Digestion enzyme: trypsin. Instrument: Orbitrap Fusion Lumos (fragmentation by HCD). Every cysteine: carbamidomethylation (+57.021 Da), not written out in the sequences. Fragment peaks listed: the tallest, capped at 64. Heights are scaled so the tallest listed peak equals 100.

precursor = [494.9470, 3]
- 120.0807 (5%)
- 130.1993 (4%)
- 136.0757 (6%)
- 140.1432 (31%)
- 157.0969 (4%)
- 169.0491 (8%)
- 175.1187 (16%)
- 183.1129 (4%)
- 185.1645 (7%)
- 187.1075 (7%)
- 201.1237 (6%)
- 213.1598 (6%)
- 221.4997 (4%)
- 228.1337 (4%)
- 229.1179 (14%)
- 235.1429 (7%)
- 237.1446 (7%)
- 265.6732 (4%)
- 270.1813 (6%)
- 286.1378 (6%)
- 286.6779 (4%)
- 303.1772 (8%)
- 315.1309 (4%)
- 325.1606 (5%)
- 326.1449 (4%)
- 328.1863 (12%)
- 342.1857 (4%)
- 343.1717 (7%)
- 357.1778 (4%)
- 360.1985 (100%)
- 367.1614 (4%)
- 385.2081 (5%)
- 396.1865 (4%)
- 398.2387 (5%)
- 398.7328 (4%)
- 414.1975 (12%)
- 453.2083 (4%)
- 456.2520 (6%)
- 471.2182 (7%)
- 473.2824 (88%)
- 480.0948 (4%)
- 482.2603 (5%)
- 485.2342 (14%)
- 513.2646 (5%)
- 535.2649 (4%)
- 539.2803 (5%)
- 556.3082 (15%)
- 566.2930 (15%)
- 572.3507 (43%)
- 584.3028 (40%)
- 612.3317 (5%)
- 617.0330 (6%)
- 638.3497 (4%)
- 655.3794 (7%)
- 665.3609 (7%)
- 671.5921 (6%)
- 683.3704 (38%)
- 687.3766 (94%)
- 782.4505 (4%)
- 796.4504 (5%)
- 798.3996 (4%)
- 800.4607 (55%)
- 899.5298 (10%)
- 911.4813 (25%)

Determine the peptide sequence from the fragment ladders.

The precursor ion (m/z 494.9470, charge 3+) has a neutral mass of 1481.819 Da.

From the C-terminus, the y series, with water plus one proton (19.018) as its origin:
y1 175.1187: +156.1009 = R
y2 303.1772: +128.0585 = Q
y3 360.1985: +57.0213 = G
y4 473.2824: +113.0839 = L/I
y5 572.3507: +99.0683 = V
y6 687.3766: +115.0259 = D
y7 800.4607: +113.0841 = L/I
y8 899.5298: +99.0691 = V
Remaining mass between the last y ion and MH+: 583.30 = a gap, left open

With a proton (1.007) as the starting point, the b ladder from the N-terminus reads:
b? 157.0969: +156.0896 = a gap that may be R, or G + V (this step gives no order)
b? 228.1337: +71.0368 = A
b? 414.1975: +186.0638 = a gap that may be W, or A + D, or E + G (this step gives no order)
b? 471.2182: +57.0207 = G
b? 584.3028: +113.0846 = L/I
b? 683.3704: +99.0676 = V
b? 796.4504: +113.0800 = L/I
b? 911.4813: +115.0309 = D

The steps fix [gap 156.0896]A[gap 186.0638]GLVLDVLGQR, where a mass stands for residues that they leave open. Any L could be I.

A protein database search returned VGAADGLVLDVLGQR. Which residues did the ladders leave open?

156.0896 = VG (calculated 156.090)
186.0638 = AD (calculated 186.064)
Peptide mass: 1481.820 Da (calculated).

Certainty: secure
Ions assigned: b2 = 157.0969 | y1 = 175.1187 | internal LV-CO = 185.1645 | internal LD-CO = 201.1237 | internal LV = 213.1598 | b3 = 228.1337 | internal LD = 229.1179 | y4^2+ = 237.1446 | internal GLV = 270.1813 | internal DGL = 286.1378 | y5^2+ = 286.6779 | y2 = 303.1772 | internal GAAD = 315.1309 | internal VLD = 328.1863 | y3-H2O = 342.1857 | y3-NH3 = 343.1717 | internal ADGL = 357.1778 | y3 = 360.1985 | internal DGLV = 385.2081 | b5-H2O = 396.1865 | internal VLGQ = 398.2387 | b5 = 414.1975 | b6-H2O = 453.2083 | y4-NH3 = 456.2520 | b6 = 471.2182 | y4 = 473.2824 | a7 = 556.3082 | b7-H2O = 566.2930 | y5 = 572.3507 | b7 = 584.3028 | a8 = 655.3794 | b8-H2O = 665.3609 | b8 = 683.3704 | y6 = 687.3766 | y7-H2O = 782.4505 | b9 = 796.4504 | y7 = 800.4607 | y8 = 899.5298 | b10 = 911.4813